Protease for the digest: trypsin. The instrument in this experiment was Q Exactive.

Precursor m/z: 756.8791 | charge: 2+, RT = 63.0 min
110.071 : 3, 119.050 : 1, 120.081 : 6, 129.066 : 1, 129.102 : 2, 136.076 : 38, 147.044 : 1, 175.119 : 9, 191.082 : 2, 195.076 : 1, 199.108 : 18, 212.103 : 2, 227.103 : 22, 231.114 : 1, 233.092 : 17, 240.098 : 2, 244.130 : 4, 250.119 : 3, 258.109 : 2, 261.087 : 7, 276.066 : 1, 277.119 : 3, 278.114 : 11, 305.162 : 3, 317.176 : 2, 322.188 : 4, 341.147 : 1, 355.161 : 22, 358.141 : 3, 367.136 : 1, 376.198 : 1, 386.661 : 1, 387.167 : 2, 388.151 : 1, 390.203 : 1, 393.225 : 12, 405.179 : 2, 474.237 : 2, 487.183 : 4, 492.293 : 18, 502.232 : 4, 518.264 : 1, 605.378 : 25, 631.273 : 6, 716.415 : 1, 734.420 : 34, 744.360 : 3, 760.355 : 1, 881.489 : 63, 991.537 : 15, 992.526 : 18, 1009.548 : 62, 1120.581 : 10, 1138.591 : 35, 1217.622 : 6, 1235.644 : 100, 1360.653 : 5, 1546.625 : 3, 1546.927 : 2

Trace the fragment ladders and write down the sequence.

From precursor m/z 756.8791 and charge 2+, the neutral mass comes to 1511.744 Da.

y ladder (C-terminus first), start = water + proton (19.018):
y1 175.119: +156.101 = R
y2 322.188: +147.069 = F
y3 393.225: +71.037 = A
y4 492.293: +99.068 = V
y5 605.378: +113.085 = L/I
y6 734.420: +129.042 = E
y7 881.489: +147.069 = F
y8 1009.548: +128.059 = Q
y9 1138.591: +129.043 = E
y10 1235.644: +97.053 = P
Remaining mass between the last y ion and MH+: 277.11 = perhaps N + Y (order unknown)

Result: (277.11 Da)PEQFELVAFR, incomplete where a mass is shown. L is written for L/I.

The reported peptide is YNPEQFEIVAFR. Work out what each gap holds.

277.11 = YN (calculated 277.106)
The peptide's calculated mass is 1511.741 Da.

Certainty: almost certain, 99%
Labelled peaks: 175.119 is y1, 322.188 is y2, 393.225 is y3, 492.293 is y4, 605.378 is y5, 734.420 is y6, 881.489 is y7, 1009.548 is y8, 1138.591 is y9, 1235.644 is y10, 278.114 is b2, 305.162 is y2-NH3, 376.198 is y3-NH3, 716.415 is y6-H2O, 991.537 is y8-H2O, 992.526 is y8-NH3, 1120.581 is y9-H2O, 1217.622 is y10-H2O, 261.087 is b2-NH3, 358.141 is b3-NH3, 487.183 is b4-NH3, 250.119 is a2, 199.108 is int(PE-CO), 212.103 is int(NP), 227.103 is int(PE), 240.098 is int(EQ-H2O), 258.109 is int(EQ), 277.119 is int(FE), 341.147 is int(NPE), 355.161 is int(PEQ), 387.167 is int(EQF-H2O), 390.203 is int(FEI), 405.179 is int(EQF), 502.232 is int(PEQF), 518.264 is int(QFEI), 631.273 is int(PEQFE), 744.360 is int(PEQFEI), 120.081 is imm(F), 136.076 is imm(Y)